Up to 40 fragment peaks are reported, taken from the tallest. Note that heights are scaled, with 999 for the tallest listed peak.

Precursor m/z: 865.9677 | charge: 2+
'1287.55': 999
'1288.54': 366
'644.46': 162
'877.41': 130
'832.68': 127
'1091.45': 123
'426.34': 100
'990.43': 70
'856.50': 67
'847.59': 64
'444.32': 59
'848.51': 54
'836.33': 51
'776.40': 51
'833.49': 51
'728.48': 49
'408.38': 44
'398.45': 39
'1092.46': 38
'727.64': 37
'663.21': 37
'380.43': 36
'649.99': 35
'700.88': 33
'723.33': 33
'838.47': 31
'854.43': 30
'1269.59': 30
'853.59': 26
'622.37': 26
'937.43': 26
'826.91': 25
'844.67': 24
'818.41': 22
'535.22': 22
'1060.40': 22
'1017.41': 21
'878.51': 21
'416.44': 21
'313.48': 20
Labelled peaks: {"b5-H2O": 426.34, "y5": 535.22, "b7-H2O": 622.37, "y12 2+": 644.46, "y6": 663.21, "y13 2+": 700.88, "b8-H2O": 723.33, "y7": 776.40, "b9-H2O": 836.33, "b9": 854.43, "y8": 877.41, "y8 iso1": 878.51, "b10-H2O": 937.43, "y9": 990.43, "y10": 1091.45, "y10 iso1": 1092.46, "y12-H2O": 1269.59, "y12": 1287.55, "y12 iso1": 1288.54}
Assignment: EGGSIPVTLTLQETTGK (confidence 90%)
Calculated monoisotopic mass: 1729.9098 Da; Precursor mass error: +6.4 ppm; Explained intensity: 73%; Bonds covered: 8 of 16; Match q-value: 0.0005; Source protein: Peptidase M20 dimerisation domain-containing protein (BEMITA_LOCUS2885, A0A9P0A4V3); Residues: 419-435; Protein's organism: Bemisia tabaci

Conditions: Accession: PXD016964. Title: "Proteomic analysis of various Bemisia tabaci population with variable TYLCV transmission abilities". Sample origin: Bemisia tabaci. Conditions of this sample: material: whole adult insects; medium: cotton seedlings. Digestion of the proteins employed trypsin. The data come from LTQ Orbitrap Velos. The fragment scans are low resolution (about ±0.5 m/z).